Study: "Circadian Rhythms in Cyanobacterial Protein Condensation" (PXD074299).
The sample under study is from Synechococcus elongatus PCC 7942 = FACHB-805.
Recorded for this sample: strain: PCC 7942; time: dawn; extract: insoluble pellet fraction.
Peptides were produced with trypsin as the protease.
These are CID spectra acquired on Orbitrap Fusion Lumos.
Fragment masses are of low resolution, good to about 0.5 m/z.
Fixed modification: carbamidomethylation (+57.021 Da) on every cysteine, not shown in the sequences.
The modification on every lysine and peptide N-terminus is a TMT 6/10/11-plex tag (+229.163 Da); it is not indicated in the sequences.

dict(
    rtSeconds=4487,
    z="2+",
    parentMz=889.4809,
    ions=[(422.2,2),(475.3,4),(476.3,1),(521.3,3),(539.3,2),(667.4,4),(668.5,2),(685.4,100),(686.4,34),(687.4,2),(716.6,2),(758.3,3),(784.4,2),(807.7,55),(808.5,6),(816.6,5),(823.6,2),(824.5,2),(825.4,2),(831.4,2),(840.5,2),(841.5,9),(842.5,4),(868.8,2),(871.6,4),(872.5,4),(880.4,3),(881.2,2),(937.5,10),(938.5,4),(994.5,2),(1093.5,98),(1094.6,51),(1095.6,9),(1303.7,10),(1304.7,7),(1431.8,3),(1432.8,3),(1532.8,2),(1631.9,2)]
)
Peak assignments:
y5 475.3
y7 685.4
y9 841.5
b6 937.5
b7 994.5
b8 1093.5
b10 1303.7
b12 1431.8
b13 1532.8
b14 1631.9
y7-H2O 667.4
parent-H2O(2+) 880.4
y5 iso1 476.3
y7-H2O iso1 668.5
y7 iso1 686.4
y9 iso1 842.5
b6 iso1 938.5
b8 iso1 1094.6
b10 iso1 1304.7
b12 iso1 1432.8
Suggested sequence: ETYNSLGVPIGATVQ
Estimated confidence: 99%
Alternatives: none in contention
Molecular formula: C76[13C]4H129N18[15N]O26
Monoisotopic mass: 1776.9461 Da
Bonds covered: 7 of 14
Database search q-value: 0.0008
Source protein: Allophycocyanin beta chain (apcB, P06113)
Taxon: Synechococcus sp.
Termini: one end was not made by the enzyme
Residues the ladder does not order: E1-L6, P9-I10, G11-A12